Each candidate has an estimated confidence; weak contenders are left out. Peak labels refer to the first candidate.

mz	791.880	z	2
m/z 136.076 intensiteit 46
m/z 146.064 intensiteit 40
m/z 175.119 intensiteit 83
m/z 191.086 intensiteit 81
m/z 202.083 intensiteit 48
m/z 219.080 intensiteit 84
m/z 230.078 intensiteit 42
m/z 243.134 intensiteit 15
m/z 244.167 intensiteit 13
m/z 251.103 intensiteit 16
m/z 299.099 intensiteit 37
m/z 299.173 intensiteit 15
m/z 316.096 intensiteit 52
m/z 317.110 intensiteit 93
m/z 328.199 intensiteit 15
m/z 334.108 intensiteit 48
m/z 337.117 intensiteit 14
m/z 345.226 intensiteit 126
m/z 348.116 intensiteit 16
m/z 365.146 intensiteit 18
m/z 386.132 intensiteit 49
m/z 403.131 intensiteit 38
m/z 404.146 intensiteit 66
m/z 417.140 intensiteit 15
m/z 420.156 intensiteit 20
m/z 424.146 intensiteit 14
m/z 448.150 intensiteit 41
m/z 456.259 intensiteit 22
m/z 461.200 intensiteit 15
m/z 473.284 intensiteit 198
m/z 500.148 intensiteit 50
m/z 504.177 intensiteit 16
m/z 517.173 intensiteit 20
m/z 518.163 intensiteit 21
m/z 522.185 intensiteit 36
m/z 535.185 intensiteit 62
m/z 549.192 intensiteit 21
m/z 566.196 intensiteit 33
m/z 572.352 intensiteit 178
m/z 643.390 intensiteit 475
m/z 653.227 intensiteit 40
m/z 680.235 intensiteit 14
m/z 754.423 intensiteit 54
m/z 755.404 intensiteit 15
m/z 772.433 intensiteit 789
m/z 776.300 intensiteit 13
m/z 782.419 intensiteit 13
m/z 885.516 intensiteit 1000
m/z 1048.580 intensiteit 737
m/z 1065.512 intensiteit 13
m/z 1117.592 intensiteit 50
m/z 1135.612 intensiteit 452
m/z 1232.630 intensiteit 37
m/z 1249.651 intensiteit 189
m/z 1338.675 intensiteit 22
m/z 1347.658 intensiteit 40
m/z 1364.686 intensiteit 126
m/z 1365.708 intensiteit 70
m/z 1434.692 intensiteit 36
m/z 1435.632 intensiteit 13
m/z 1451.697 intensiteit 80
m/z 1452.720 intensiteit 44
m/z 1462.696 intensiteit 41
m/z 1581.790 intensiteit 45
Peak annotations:
136.08,Imm-Y
175.12,y1
191.09,a2
202.08,internal NS
219.08,b2
230.08,internal DN
243.13,internal LE
251.10,internal SY
299.10,internal SDN-18
299.17,internal AVQ
316.10,b3-18
317.11,internal SDN
328.20,y3-17
334.11,b3
345.23,y3
365.15,internal NSY
420.16,a4
448.15,b4
456.26,y4-17
473.28,y4
517.17,b5-18
535.19,b5
572.35,y5
643.39,y6
680.24,b6-18
754.42,y7-18
755.40,y7-17
772.43,y7
885.52,y8
1048.58,y9
1117.59,y10-18
1135.61,y10
1232.63,y11-17
1249.65,y11
1347.66,y12-17
1364.69,y12
1434.69,y13-17
Best candidate: MSDNSYLEAVQGLR
Probability: 0.99
Other candidates: nothing close
Modifications: none
Matched intensity: 86%
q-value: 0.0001
Order not shown by the fragments: M1-S2, G12-L13

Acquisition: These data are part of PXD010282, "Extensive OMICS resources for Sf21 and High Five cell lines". Organisms in this study: Spodoptera frugiperda and Trichoplusia ni. Sample conditions: strain: High Five; material: cells; extract: tryptic peptides, high pH reversed-phase prefractionated; method: MaxQuant Andromeda peak list, HCD FTMS. Proteins were digested with trypsin. Fragments with a clear isotope pattern were recalculated as singly charged ions.